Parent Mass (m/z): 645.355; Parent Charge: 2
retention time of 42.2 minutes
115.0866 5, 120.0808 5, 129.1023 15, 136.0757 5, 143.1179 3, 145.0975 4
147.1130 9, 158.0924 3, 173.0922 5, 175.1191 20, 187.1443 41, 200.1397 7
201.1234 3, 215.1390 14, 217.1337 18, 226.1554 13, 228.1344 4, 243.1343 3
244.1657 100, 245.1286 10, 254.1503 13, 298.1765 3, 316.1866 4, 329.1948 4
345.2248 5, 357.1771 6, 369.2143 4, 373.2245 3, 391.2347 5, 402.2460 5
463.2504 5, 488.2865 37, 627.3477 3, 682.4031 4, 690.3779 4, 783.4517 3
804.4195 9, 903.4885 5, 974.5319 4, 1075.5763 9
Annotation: [(147.11, "y1"), (463.25, "y5"), (690.38, "y7"), (804.42, "y8"), (903.49, "y9"), (974.53, "y10"), (1075.58, "y11"), (215.14, "b2"), (316.19, "b3"), (129.10, "y1-H2O"), (298.18, "b3-H2O"), (369.21, "b4-H2O"), (187.14, "a2")]
Call: TITAVNNLGTASK
ID confidence: very high, 99%
Modifications: none | Calculated monoisotopic mass: 1288.6987 Da | Backbone bonds with an ion: 7 of 12 | Source protein: Titin (TTN, Q8WZ42) | Organism: Homo sapiens | Residues whose order the peaks leave open: T1-I2, N7-L8, G9-S12

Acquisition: This sample is of Homo sapiens origin. Experimental condition: clinical group: histologically normal; time: adult; material: heart; extract: basic reversed-phase peptide fractionation; method: basic reversed-phase fractionation, LTQ Orbitrap Elite; fraction: 09. Dissociation method: HCD.